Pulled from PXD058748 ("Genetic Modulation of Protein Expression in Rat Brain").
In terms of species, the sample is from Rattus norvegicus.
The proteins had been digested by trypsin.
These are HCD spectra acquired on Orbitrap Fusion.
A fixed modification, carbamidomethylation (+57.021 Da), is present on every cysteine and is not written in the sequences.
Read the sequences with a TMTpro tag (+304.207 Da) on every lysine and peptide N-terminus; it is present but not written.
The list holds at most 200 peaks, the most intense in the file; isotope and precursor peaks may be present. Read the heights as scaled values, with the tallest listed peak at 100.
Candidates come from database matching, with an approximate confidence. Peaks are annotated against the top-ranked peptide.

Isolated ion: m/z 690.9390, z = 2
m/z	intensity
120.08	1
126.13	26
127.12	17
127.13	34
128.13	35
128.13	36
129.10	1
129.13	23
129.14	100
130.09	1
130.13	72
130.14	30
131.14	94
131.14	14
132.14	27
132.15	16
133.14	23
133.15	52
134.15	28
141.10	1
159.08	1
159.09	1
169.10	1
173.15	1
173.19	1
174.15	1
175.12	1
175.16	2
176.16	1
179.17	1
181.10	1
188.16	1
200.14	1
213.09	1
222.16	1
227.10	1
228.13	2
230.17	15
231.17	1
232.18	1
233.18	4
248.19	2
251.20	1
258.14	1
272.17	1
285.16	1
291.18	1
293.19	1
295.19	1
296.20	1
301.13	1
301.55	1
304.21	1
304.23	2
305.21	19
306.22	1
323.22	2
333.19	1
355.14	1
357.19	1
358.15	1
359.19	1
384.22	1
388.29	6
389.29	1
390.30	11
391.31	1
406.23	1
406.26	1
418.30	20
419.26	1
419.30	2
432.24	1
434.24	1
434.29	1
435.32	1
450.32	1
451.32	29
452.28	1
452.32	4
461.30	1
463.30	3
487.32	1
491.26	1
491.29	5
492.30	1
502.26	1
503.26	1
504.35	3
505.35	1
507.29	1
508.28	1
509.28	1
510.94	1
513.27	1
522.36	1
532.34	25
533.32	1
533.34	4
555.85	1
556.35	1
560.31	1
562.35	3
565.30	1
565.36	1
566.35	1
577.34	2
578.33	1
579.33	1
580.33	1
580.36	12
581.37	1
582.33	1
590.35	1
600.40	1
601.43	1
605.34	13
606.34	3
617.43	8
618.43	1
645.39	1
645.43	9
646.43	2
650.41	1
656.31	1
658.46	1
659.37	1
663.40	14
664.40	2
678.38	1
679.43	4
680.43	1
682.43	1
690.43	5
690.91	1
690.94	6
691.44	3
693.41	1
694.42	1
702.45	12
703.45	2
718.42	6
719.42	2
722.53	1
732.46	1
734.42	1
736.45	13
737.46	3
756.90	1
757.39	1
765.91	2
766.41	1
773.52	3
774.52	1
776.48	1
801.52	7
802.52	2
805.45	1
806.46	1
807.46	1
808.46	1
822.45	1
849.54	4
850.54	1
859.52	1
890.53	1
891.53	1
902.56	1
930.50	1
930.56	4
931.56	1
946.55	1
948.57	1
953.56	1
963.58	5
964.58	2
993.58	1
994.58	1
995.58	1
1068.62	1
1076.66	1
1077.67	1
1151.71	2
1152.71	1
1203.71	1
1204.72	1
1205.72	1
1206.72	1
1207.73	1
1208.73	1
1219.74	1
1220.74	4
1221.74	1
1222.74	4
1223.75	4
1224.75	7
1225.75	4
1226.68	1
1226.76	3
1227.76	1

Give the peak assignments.
m/z 451.32: y(1)
m/z 580.36: y(2)
m/z 679.43: y(3)
m/z 736.45: y(4)
m/z 849.54: y(5)
m/z 963.58: y(6)
m/z 418.30: b(1)
m/z 532.34: b(2)
m/z 645.43: b(3)
m/z 702.45: b(4)
m/z 801.52: b(5)
m/z 930.56: b(6)
m/z 434.29: y(1)-NH3
m/z 562.35: y(2)-H2O
m/z 946.55: y(6)-NH3
m/z 390.30: a(1)
m/z 504.35: a(2)
m/z 617.43: a(3)
m/z 773.52: a(5)
m/z 902.56: a(6)
m/z 682.43: precursor-NH3++
m/z 690.94: precursor++
m/z 200.14: internal-NI-CO
m/z 228.13: internal-NI
m/z 285.16: internal-NIG
m/z 384.22: internal-NIGV
m/z 305.21: tag ion
m/z 126.13: reporter
m/z 127.12: reporter
m/z 127.13: reporter
m/z 128.13: reporter
m/z 128.13: reporter
m/z 129.13: reporter
m/z 129.14: reporter
m/z 130.13: reporter
m/z 130.14: reporter
m/z 131.14: reporter
m/z 131.14: reporter
m/z 132.14: reporter
m/z 132.15: reporter
m/z 133.14: reporter
m/z 133.15: reporter
m/z 134.15: reporter
m/z 306.22: tag ion isotope
m/z 391.31: a(1) isotope
m/z 419.30: b(1) isotope
m/z 452.32: y(1) isotope
m/z 505.35: a(2) isotope
m/z 533.34: b(2) isotope
m/z 581.37: y(2) isotope
m/z 618.43: a(3) isotope
m/z 646.43: b(3) isotope
m/z 680.43: y(3) isotope
m/z 691.44: precursor++ isotope
m/z 703.45: b(4) isotope
m/z 737.46: y(4) isotope
m/z 774.52: a(5) isotope
m/z 802.52: b(5) isotope
m/z 850.54: y(5) isotope
m/z 931.56: b(6) isotope
m/z 964.58: y(6) isotope

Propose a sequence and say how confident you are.
LNIGVEK [98%]

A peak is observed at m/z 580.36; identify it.
The peak at m/z 580.36 comes from y(2), that is, the last 2 residues (EK), charge 1+.

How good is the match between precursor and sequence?
A theoretical m/z of 690.9389 puts the error at +0.1 ppm.

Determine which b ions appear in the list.
b1, b2, b3, b4, b5 and b6.